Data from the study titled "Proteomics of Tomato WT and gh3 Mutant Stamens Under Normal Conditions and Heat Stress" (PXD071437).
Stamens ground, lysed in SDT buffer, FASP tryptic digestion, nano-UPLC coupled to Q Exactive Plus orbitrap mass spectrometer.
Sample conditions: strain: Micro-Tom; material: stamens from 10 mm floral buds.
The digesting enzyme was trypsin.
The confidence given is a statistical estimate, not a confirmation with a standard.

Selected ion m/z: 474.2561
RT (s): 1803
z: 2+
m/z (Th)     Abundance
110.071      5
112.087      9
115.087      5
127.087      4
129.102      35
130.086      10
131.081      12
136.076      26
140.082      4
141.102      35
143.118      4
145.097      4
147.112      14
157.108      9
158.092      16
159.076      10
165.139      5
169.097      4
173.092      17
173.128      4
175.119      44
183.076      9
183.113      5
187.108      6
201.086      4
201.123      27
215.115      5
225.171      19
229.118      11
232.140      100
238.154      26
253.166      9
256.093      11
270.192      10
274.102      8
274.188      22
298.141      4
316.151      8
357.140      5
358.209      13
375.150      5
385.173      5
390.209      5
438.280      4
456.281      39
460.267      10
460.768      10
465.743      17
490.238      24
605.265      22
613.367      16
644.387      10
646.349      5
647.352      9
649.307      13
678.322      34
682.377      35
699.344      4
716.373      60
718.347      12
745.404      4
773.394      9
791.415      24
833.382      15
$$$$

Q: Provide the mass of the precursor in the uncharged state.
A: 946.498 Da = 2 × (m/z − 1.00728).

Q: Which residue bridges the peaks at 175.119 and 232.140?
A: The two peaks differ by 57.021; this matches glycine (G), residue mass 57.021.

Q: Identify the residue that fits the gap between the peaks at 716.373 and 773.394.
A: It works out to 57.021, which fits glycine (G) (residue mass 57.021).

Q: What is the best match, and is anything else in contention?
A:
1. RLPAYDGR | 99%

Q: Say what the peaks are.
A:
  112.087 imm(R-NH3)
  136.076 imm(Y)
  157.108 y1-H2O
  158.092 y1-NH3
  175.119 y1
  215.115 y2-NH3
  232.140 y2
  253.166 b2-NH3
  270.192 b2
  438.280 b4
  465.743 parent-NH3++
  678.322 y6
  699.344 b6-NH3
  716.373 b6
  745.404 a7
  773.394 b7

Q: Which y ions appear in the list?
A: y1, y2 and y6.

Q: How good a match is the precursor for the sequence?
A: The error is -0.9 ppm relative to the theoretical m/z of 474.2565.

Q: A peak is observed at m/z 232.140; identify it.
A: For m/z 232.140, the assignment is y2: the last 2 residues (GR), charge 1+.

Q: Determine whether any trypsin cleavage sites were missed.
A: The chain stayed uncut after R1, which makes 1.